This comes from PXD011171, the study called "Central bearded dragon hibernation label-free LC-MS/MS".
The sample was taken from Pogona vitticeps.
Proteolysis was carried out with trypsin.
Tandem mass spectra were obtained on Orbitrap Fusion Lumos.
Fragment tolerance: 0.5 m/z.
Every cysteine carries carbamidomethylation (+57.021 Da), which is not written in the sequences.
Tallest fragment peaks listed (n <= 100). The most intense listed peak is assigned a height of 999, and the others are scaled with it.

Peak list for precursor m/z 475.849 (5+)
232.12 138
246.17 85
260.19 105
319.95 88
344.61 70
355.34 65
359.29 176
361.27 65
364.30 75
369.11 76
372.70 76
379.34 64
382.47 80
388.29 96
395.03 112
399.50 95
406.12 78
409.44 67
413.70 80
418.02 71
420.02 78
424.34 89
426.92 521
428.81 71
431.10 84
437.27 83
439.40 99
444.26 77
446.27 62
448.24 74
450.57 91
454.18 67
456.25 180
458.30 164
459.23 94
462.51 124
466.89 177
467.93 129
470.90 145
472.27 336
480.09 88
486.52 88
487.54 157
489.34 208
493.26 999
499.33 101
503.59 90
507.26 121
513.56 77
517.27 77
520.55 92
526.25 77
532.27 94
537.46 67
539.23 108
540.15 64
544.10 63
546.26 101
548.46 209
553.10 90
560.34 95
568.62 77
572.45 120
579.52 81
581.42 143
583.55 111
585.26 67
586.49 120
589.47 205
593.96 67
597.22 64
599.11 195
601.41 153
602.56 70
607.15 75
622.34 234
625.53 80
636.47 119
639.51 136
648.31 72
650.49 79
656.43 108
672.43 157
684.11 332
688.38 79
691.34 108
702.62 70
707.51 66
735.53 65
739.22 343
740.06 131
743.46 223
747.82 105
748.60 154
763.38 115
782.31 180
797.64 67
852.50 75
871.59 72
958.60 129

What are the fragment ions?
246.17 y2 +AR, 359.29 y3 +L, 601.41 y5 +EI, 672.43 y6 +A, 743.46 y7 +A, 871.59 y8 +K, 958.60 y9 +S, 548.46 y10(2+) +H, 599.11 y11(2+) +T, 684.11 y13(2+) +GL, 797.64 y15(2+) +VQ, 507.26 b4, 622.34 b5 +D, 782.31 b6 +C, 852.50 b15(2+), 602.56 y5+i

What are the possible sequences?
KYNTDCVQGLTHSKAAEILAR (prob. 99%)

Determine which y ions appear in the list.
y2, y3, y5, y6, y7, y8, y9, y10, y11, y13 and y15.

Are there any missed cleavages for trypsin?
2 skipped, after K1 and K14.

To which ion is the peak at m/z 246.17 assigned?
For m/z 246.17, the assignment is y2: the last 2 residues (AR), charge 1+.